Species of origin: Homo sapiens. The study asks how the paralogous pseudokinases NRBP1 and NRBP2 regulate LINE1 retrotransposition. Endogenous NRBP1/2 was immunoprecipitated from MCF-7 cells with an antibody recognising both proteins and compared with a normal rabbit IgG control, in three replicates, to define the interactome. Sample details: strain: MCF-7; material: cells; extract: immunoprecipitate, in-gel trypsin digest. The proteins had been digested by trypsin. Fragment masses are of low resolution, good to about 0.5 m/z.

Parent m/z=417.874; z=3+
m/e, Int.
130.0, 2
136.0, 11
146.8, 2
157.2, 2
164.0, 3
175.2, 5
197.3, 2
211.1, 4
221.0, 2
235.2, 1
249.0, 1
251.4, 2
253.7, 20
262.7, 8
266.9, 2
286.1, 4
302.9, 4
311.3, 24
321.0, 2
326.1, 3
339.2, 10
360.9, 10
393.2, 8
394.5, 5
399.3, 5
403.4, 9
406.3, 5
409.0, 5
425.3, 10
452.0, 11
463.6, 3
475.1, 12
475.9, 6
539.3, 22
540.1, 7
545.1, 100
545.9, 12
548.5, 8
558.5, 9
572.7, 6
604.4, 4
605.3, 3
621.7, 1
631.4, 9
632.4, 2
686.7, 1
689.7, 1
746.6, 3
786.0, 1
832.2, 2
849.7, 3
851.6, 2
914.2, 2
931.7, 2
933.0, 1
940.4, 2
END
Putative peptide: [Delta:H(2)C(2)]-HGERDVEVER - fairly high, 90%
Modified residues: an acetaldehyde adduct on the N-terminus | Intensity explained: 62% | Measured neutral mass: 1250.600 Da | Order not fixed by the main ion series: G2-E3
Assignments:
mz,ion
175.2,y1 +R
403.4,y3 +VE
266.9,y4++ +E
631.4,y5 +V
746.6,y6 +D
452.0,y7++ +R
545.1,y9++ +GE
164.0,b1 +[Delta:H(2)C(2)]-H
253.7,b4++ +GER
311.3,b5++ +D
360.9,b6++ +V
425.3,b7++ +E
475.1,b8++ +V
539.3,b9++ +E
136.0,a1
632.4,y5 M+1